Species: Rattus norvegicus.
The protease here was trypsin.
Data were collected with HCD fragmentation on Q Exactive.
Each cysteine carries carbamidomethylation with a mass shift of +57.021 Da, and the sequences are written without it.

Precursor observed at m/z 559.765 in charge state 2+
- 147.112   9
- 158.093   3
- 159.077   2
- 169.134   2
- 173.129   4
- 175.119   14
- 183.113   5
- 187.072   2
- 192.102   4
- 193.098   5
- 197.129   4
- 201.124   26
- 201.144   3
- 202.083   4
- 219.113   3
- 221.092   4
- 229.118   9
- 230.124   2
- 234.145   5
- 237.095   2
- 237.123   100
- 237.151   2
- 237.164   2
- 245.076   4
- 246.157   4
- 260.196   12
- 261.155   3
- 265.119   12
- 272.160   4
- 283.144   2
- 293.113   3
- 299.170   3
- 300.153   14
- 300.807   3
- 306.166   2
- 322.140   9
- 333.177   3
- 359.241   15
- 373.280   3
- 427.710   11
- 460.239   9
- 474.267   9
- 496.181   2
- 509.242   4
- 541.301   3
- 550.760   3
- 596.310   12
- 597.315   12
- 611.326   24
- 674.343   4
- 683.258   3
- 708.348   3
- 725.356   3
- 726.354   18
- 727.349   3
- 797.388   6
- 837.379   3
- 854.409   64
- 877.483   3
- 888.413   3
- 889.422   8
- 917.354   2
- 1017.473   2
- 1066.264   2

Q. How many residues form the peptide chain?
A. A total of 10 residues.

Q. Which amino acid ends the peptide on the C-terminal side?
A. The residue is arginine (R).

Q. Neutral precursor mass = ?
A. M = (m/z − 1.00728) × 2 = 1117.515 Da.

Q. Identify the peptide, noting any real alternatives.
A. TYGADHDLAR, probability 99%

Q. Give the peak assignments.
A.
m/z 237.12: a2
m/z 854.41: y8
m/z 201.12: DL-28 internal
m/z 611.33: y5
m/z 726.35: y6
m/z 359.24: y3
m/z 300.15: DLA internal
m/z 175.12: y1
m/z 265.12: b2
m/z 427.71: y8^2
m/z 474.27: y4
m/z 322.14: b3
m/z 229.12: DL internal
m/z 797.39: y7
m/z 193.10: YG-28 internal
m/z 509.24: y9^2
m/z 246.16: y2
m/z 221.09: YG internal
m/z 837.38: y8-17
m/z 708.35: y6-18
m/z 550.76: parent-18^2
m/z 158.09: y1-17
m/z 1017.47: y9
m/z 306.17: y5^2
m/z 187.07: AD internal
m/z 159.08: AD-28 internal
m/z 230.12: DL internal M+1

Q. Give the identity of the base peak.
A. Peak at m/z 237.123, assigned a2: the first 2 residues (TY), charge 1+, minus CO.

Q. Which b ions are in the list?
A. b2 and b3.